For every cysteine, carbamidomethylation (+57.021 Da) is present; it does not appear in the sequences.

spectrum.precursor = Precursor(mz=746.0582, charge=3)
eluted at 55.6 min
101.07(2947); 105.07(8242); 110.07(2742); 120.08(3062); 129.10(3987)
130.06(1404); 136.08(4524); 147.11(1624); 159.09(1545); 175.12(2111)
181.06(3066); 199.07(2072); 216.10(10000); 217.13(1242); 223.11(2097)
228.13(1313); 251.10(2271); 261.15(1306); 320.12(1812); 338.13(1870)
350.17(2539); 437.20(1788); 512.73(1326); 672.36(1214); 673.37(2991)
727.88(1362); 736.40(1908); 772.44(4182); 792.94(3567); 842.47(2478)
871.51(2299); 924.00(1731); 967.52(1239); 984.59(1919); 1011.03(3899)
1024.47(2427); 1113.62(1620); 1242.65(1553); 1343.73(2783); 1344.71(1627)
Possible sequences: {"SQSSYVLQTEELVVNKQQR": "99%"}
Modifications: none
Formula: C95H158N28O34
Monoisotopic mass: 2235.1495 Da
Error: +1.5 ppm
Intensity explained: 65%
Protein: Semenogelin-2 (SEMG2, Q02383)
Order not fixed by the main ion series: S1-Q2, T9-E10, N15-Q18
Fragment assignments: {"imm(Q)": 101.07, "imm(Y)": 136.08, "y1": 175.12, "b2-NH3": 199.07, "b2": 216.10, "internal SY-CO": 223.11, "internal SY": 251.10, "internal SSY-H2O": 320.12, "internal SSY": 338.13, "internal SYV": 350.17, "internal SSYV": 437.20, "y11²⁺": 672.36, "y5": 673.37, "y12-NH3²⁺": 727.88, "y12²⁺": 736.40, "y6": 772.44, "y13²⁺": 792.94, "y14²⁺": 842.47, "y7": 871.51, "y15²⁺": 924.00, "y16²⁺": 967.52, "y8": 984.59, "y17²⁺": 1011.03, "y9": 1113.62, "y11": 1343.73}

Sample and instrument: Source species: Homo sapiens. Experimental condition: material: ejaculated spermatozoa. Fragmentation technique: HCD.